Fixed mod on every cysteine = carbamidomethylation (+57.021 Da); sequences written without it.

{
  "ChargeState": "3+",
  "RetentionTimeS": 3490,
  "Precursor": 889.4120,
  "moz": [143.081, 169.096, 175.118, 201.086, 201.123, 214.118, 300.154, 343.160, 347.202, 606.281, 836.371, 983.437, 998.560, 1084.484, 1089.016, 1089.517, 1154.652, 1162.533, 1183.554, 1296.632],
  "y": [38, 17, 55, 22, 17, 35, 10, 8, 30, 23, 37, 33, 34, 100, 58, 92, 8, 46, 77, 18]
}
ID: AAAEM[+15.9949]GEQ[+0.9840]LDVTHLVTFTQ[+0.9840]SGDTAR (probable)
Mods: oxidation on M5, deamidation on Q8 and deamidation on Q19; Calculated monoisotopic mass: 2665.2177 Da; Precursor mass error: -1.3 ppm; Share of listed intensity explained: 91%; Residues the ladder does not order: G6-H13, T18-Q19, S20-D22, T23-A24
Fragment matches: b2 at 143.081 | y1 at 175.118 | internal AE at 201.086 | internal VT at 201.123 | b3 at 214.118 | b4 at 343.160 | y3 at 347.202 | y6 at 606.281 | y8 at 836.371 | y9 at 983.437 | y10 at 1084.484 | y20(2+) at 1089.016 | y20(2+) M+1 at 1089.517 | y21(2+) at 1162.533 | y11 at 1183.554 | y12 at 1296.632

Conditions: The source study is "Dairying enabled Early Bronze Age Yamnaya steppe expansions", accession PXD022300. The sample: organism: Homo sapiens; material: dental calculus (ancient). Proteolytic enzyme: trypsin. Spectra were acquired on Q Exactive HF.